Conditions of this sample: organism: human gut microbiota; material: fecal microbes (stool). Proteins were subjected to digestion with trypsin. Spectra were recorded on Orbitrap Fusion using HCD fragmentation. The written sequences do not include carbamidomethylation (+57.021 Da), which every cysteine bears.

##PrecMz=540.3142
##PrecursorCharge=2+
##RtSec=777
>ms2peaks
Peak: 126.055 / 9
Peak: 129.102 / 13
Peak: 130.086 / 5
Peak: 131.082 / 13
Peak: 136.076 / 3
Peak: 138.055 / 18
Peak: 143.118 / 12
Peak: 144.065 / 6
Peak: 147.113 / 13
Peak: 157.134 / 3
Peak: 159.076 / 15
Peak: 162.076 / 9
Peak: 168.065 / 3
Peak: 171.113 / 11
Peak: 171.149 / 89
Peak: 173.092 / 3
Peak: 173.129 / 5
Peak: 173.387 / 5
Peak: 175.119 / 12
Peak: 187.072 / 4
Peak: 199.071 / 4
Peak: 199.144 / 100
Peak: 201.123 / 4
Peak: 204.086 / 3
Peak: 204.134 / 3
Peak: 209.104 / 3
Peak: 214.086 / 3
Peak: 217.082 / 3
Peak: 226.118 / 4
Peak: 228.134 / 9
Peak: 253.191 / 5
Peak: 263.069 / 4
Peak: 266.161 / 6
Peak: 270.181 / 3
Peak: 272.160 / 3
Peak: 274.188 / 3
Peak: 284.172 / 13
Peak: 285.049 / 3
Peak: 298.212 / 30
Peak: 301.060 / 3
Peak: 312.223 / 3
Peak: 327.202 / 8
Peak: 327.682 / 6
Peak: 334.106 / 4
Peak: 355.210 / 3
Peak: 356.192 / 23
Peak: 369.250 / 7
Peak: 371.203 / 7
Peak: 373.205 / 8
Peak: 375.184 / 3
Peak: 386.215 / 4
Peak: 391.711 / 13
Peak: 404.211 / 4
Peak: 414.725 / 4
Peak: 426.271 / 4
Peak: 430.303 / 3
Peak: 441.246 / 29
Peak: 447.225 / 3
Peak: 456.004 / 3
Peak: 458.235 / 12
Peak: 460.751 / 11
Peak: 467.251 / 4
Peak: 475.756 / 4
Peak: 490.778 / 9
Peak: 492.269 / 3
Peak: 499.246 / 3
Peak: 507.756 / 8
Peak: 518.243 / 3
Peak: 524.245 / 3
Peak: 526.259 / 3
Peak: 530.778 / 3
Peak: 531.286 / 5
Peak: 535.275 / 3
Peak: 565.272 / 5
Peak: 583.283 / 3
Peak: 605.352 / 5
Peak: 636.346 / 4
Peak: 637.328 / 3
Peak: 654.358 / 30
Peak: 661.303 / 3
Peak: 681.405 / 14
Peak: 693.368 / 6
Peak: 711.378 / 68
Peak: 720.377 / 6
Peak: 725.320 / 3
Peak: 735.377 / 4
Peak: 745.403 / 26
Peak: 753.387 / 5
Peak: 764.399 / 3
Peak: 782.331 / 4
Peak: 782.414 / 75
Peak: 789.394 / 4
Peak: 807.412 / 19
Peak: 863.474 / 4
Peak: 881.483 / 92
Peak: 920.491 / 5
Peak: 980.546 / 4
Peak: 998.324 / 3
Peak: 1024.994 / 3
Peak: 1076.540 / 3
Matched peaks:
y1: 147.113
y2: 284.172
y3: 371.203
y4: 458.235
y6: 654.358
y6++: 327.682
y7: 711.378
y7++: 356.192
y8: 782.414
y8++: 391.711
y9: 881.483
y9++: 441.246
y10: 980.546
y10++: 490.778
b2: 199.144
b3: 298.212
b4: 369.250
b5: 426.271
y1-H2O: 129.102
y1-NH3: 130.086
y2-H2O: 266.161
y6-H2O: 636.346
y6-NH3: 637.328
y7-H2O: 693.368
y8-H2O: 764.399
y9-H2O: 863.474
a2: 171.149
int. VA-CO: 143.118
int. VA: 171.113
int. AGP: 226.118
int. VAG: 228.134
int. VVA: 270.181
int. VVAG: 327.202
Matches:
  VVVAGPVSSHK	very strong, 99%
Molecular formula: C48H82N14O14; Calculated mass: 1078.6135 Da; Matched intensity: 66%; Bond coverage: 9 of 10; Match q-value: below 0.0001; Observed mass: 1078.614 Da